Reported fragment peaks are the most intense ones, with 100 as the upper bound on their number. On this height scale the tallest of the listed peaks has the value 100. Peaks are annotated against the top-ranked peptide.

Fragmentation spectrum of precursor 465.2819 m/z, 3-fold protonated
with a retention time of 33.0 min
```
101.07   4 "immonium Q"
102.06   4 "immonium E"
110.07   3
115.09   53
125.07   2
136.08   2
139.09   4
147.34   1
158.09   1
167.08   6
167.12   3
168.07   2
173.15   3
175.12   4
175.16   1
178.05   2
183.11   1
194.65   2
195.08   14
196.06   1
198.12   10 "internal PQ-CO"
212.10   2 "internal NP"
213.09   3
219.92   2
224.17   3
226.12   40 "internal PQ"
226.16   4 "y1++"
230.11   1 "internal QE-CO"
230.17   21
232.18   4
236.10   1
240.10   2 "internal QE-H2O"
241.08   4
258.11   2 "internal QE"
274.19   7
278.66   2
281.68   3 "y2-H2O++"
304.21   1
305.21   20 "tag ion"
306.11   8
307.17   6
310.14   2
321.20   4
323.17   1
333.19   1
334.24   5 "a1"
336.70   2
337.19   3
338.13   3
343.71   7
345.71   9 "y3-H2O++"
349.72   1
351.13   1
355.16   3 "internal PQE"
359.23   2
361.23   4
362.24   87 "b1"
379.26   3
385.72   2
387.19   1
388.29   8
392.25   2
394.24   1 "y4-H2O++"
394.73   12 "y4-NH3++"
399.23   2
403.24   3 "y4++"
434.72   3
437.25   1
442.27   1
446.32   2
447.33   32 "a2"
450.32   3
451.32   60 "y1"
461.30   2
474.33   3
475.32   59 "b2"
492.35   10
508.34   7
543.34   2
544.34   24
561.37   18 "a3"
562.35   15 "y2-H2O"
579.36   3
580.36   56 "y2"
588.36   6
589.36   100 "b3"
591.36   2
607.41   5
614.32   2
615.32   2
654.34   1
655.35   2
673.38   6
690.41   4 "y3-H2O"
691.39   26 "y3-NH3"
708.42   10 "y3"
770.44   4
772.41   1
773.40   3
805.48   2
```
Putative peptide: [TMTpro]-GINPQEK[TMTpro] (99%)
Molecular formula: C49[13C]14H106N12[15N]4O18
Precursor mass error: +1.2 ppm
Share of listed intensity explained: 65%
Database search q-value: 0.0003
Neutral mass: 1392.824 Da

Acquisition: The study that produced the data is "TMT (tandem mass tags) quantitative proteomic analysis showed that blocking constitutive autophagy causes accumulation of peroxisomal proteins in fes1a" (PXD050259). The sample was obtained from Arabidopsis thaliana. Recorded for this sample: material: seedlings; medium: MS solid medium. Proteins were proteolysed with trypsin. Run on Q Exactive HF, fragmented with HCD.